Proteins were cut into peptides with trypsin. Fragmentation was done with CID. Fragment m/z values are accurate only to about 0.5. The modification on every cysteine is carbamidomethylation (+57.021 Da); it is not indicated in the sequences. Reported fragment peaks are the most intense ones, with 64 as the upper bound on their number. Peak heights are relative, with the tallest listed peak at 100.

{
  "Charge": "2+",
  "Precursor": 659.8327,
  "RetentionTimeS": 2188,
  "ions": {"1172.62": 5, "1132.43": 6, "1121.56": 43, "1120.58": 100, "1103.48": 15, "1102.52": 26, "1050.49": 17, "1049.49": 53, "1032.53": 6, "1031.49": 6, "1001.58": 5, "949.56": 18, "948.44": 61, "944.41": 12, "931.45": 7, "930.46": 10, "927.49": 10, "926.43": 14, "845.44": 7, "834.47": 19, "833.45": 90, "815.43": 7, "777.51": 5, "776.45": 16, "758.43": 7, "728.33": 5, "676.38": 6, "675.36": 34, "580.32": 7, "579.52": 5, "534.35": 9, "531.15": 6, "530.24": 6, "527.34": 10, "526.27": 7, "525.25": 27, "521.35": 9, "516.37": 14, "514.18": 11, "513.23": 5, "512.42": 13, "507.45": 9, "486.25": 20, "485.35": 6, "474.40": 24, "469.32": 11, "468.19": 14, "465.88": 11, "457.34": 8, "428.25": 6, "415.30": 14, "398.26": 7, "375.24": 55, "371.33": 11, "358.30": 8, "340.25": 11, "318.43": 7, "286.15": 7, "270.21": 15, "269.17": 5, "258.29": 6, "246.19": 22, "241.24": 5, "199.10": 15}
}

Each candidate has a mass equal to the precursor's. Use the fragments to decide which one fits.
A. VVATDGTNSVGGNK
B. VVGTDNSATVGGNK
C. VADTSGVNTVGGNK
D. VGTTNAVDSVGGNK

The answer is A. The number of matched b and y ions is 19 for A, 9 for B, 9 for C and 11 for D.

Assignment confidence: secure, 99%
What each peak is: 375.24 y4, 474.40 y5 +V, 675.36 y7 +NS, 776.45 y8 +T, 833.45 y9 +G, 948.44 y10 +D, 1049.49 y11 +T, 1120.58 y12 +A, 199.10 b2 +VV, 270.21 b3 +A, 371.33 b4 +T, 486.25 b5 +D, 845.44 b9, 944.41 b10 +V, 1001.58 b11 +G, 1172.62 b13 +GN, 358.30 y4-NH3, 457.34 y5-NH3, 815.43 y9-H2O, 930.46 y10-H2O, 465.88 y10-H2O++, 1031.49 y11-H2O, 516.37 y11-H2O++, 1102.52 y12-H2O, 468.19 b5-H2O, 525.25 b6-H2O, 926.43 b10-H2O, 676.38 y7 isotope, 777.51 y8 isotope, 834.47 y9 isotope, 949.56 y10 isotope, 1050.49 y11 isotope, 1121.56 y12 isotope